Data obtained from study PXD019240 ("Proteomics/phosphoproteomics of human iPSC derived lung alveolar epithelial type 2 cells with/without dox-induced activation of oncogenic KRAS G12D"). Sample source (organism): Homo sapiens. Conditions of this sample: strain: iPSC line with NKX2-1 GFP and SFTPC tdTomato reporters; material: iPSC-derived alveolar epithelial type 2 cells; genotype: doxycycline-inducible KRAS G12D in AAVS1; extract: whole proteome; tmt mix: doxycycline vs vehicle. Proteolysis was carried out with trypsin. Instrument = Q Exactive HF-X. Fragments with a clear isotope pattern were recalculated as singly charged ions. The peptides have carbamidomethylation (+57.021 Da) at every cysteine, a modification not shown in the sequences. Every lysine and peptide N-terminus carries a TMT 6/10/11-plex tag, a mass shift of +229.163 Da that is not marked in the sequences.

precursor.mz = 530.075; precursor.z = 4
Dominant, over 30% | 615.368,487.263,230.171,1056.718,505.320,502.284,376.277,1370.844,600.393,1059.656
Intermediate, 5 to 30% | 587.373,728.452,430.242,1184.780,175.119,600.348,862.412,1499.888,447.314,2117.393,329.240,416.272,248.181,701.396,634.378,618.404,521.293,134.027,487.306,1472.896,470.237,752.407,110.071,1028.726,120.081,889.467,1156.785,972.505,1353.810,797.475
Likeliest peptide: VSIAVKQADEIEK
Confidence: firm
Formula: C86[13C]12H168N19[15N]3O28
Theoretical neutral mass: 2116.2712 Da
Intensity explained: 44%
Backbone bonds with an ion: 9 of 12
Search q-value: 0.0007
Measured neutral mass: 2116.271 Da
Order not shown by the fragments: I3-A4, V5-K6, A8-D9
Assignments:
intact tag: 230.171
b1: 329.240
y1: 376.277
b2: 416.272
y2-H2O: 487.306
y2: 505.320
b4: 600.393
y3: 618.404
a6: 1028.726
b6: 1056.718
a7: 1156.785
b7: 1184.780
b9-NH3: 1353.810
b9: 1370.844
b10: 1499.888